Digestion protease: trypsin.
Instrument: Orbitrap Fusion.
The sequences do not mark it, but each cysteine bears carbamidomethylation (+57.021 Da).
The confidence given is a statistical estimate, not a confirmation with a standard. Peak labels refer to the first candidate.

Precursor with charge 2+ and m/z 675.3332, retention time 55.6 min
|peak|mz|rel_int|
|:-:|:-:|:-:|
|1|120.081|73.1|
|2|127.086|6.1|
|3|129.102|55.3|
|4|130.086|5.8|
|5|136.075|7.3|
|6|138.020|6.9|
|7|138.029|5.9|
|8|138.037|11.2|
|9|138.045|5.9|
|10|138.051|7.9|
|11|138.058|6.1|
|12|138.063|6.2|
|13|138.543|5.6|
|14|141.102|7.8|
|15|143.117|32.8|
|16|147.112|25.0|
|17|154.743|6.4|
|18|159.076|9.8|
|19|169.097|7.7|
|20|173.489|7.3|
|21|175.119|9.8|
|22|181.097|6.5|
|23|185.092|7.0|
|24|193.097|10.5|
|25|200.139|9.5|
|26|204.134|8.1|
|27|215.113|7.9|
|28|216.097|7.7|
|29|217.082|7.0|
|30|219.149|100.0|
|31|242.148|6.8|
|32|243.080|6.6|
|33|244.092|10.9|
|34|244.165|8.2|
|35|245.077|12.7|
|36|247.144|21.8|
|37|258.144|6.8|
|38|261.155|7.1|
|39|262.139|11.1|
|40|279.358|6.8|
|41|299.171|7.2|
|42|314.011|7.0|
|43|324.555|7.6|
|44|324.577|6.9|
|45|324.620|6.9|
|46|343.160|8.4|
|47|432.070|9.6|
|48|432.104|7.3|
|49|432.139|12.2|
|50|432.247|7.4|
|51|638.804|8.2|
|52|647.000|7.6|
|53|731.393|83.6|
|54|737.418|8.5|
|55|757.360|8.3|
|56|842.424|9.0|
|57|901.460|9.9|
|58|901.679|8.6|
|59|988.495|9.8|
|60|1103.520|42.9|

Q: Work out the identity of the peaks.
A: 120.081: imm. F, 129.102: y(1)-H2O, 130.086: y(1)-NH3, 147.112: y(1), 159.076: int. TG, 217.082: int. DE-CO, 219.149: a(2), 245.077: int. DE, 247.144: b(2), 262.139: y(2), 432.247: y(4), 731.393: y(7), 842.424: y(8)-NH3, 988.495: y(9), 1103.520: y(10)

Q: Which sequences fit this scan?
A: FVDEQPTTGLDK
Chance of being right: 99%

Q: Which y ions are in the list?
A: y1, y2, y4, y7, y9 and y10.